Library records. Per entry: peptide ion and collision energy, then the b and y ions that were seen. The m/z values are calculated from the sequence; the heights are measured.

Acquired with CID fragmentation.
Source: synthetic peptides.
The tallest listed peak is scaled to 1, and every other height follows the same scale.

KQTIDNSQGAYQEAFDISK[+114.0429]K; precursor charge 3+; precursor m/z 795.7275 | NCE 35
	238.65[0.020] y3 2+
	257.16[0.040] b2
	293.66[0.010] b5 2+
	295.19[0.020] y4 2+
	352.70[0.010] y5 2+
	358.21[0.030] b3
	389.25[0.140] y2
	394.20[0.030] b7 2+
	426.23[0.030] y6 2+
	458.23[0.050] b8 2+
	461.75[0.030] y7 2+
	471.29[0.130] b4
	476.28[0.510] y3
	486.74[0.040] b9 2+
	522.26[0.090] b10 2+
	526.27[0.010] y8 2+
	586.32[0.180] b5
	589.37[0.470] y4
	590.30[0.240] y9 2+
	603.79[0.100] b11 2+
	667.82[0.190] b12 2+
	671.84[0.180] y10 2+
	700.36[0.110] b6
	704.39[0.720] y5
	707.35[0.110] y11 2+
	732.34[0.460] b13 2+
	735.86[0.180] y12 2+
	767.86[0.210] b14 2+
	787.39[0.130] b7
	841.39[0.090] b15 2+
	843.41[0.080] y14 2+
	851.46[1.000] y6
	898.91[0.230] b16 2+
	900.43[0.230] y15 2+
	915.45[0.210] b8
	922.50[0.800] y7
	955.45[0.130] b17 2+
	957.95[0.100] y16 2+
	972.47[0.080] b9
	998.97[0.040] b18 2+
	1014.49[0.080] y17 2+
	1043.51[0.520] b10
	1051.54[0.570] y8
	1065.01[0.270] y18 2+
	1120.03[0.440] b19 2+
	1129.04[0.150] y19 2+
	1179.60[0.220] y9
	1206.57[0.260] b11
	1334.63[0.070] b12
	1342.66[0.100] y10
	1413.70[0.030] y11
	1463.68[0.030] b13
	1470.72[0.030] y12
	1534.71[0.010] b14

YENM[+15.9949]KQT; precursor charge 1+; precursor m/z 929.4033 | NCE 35
	293.11[0.030] b2
	376.22[0.050] y3
	407.16[0.050] b3
	523.25[0.040] y4
	554.19[0.240] b4
	637.30[0.190] y5
	682.29[0.350] b5
	810.35[1.000] b6

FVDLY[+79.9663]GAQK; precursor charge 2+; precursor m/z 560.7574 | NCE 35
	247.14[0.190] b2
	362.17[0.130] b3
	403.23[0.080] y4
	437.69[0.040] y7 2+
	475.26[0.050] b4
	487.22[0.030] y8 2+
	646.26[0.200] y5
	718.28[0.060] b5
	759.34[0.120] y6
	874.37[1.000] y7
	973.44[0.020] y8
	974.40[0.050] b8

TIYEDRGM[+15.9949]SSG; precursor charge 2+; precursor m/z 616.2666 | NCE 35
	215.14[0.210] b2
	250.10[0.060] y3
	378.20[0.080] b3
	397.14[0.010] y4
	454.16[0.050] y5
	491.72[0.110] b8 2+
	507.24[0.070] b4
	509.20[0.970] y9 2+
	535.23[0.100] b9 2+
	565.74[0.030] y10 2+
	578.75[0.180] b10 2+
	610.26[0.030] y6
	725.29[0.210] y7
	778.37[0.080] b6
	835.39[0.030] b7
	854.33[0.230] y8
	982.43[0.270] b8
	1017.39[1.000] y9
	1069.46[0.070] b9

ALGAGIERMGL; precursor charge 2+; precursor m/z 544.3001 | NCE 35
	185.13[0.164] b2
	189.12[0.082] y2
	242.15[0.288] b3
	313.19[0.192] b4
	320.16[0.096] y3
	359.70[0.041] y6 2+
	370.21[0.151] b5
	384.72[0.219] b8 2+
	388.21[0.041] y7 2+
	423.73[0.068] y8 2+
	450.24[0.055] b9 2+
	452.24[1.000] y9 2+
	476.26[0.397] y4
	478.75[0.891] b10 2+
	483.29[0.411] b6
	508.78[0.247] y10 2+
	605.31[0.932] y5
	612.34[0.068] b7
	718.39[0.288] y6
	768.44[0.192] b8
	775.41[0.986] y7
	846.45[0.123] y8
	899.48[0.205] b9
	903.47[0.658] y9
	956.50[0.151] b10

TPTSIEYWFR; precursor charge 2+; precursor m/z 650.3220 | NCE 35
	199.11[0.070] b2
	300.16[0.030] b3
	322.19[0.130] y2
	387.19[0.060] b4
	457.23[0.050] y6 2+
	500.27[0.100] b5
	508.27[0.220] y3
	551.27[0.130] y8 2+
	599.80[0.550] y9 2+
	629.31[0.150] b6
	671.33[0.510] y4
	792.38[0.040] b7
	800.37[1.000] y5
	913.46[0.420] y6
	978.46[0.040] b8
	1000.49[0.440] y7
	1101.54[0.350] y8
	1125.53[0.030] b9

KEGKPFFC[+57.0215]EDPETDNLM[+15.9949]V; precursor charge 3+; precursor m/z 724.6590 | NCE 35
	265.12[0.070] y2
	378.21[0.020] y3
	417.73[0.030] b7 2+
	443.26[0.020] b4
	492.25[0.010] y4
	497.74[0.020] b8 2+
	562.27[0.030] b9 2+
	607.28[0.030] y5
	619.78[0.160] b10 2+
	668.31[0.020] b11 2+
	687.38[0.030] b6
	708.32[0.080] y6
	732.83[0.040] b12 2+
	783.35[0.070] b13 2+
	834.45[0.020] b7
	840.86[0.080] b14 2+
	897.89[0.220] b15 2+
	934.42[0.040] y8
	954.43[1.000] b16 2+
	957.92[0.020] y16 2+
	1022.44[0.020] y17 2+
	1027.95[0.470] b17 2+
	1238.55[0.010] b10

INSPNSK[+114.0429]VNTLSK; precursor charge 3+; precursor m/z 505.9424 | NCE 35
	228.13[0.130] b2
	234.14[0.020] y2
	281.66[0.010] y5 2+
	315.17[0.030] b3
	347.23[0.020] y3
	428.22[0.020] b7 2+
	448.28[0.050] y4
	452.27[0.030] y7 2+
	477.75[0.020] b8 2+
	495.78[0.060] y8 2+
	526.26[0.020] b5
	552.80[0.020] y9 2+
	562.32[0.160] y5
	601.33[0.150] y10 2+
	613.29[0.020] b6
	644.85[1.000] y11 2+
	661.39[0.120] y6
	685.36[0.020] b12 2+
	701.87[0.230] y12 2+

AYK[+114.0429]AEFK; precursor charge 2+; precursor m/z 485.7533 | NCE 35
	147.11[0.040] y1
	235.11[0.100] b2
	247.63[0.010] y4 2+
	294.18[0.260] y2
	339.17[0.040] b5 2+
	368.70[0.200] y5 2+
	412.70[0.070] b6 2+
	423.22[0.110] y3
	450.23[0.210] y6 2+
	477.25[1.000] b3
	494.26[0.240] y4
	548.28[0.080] b4
	677.33[0.190] b5
	736.40[0.480] y5
	824.39[0.120] b6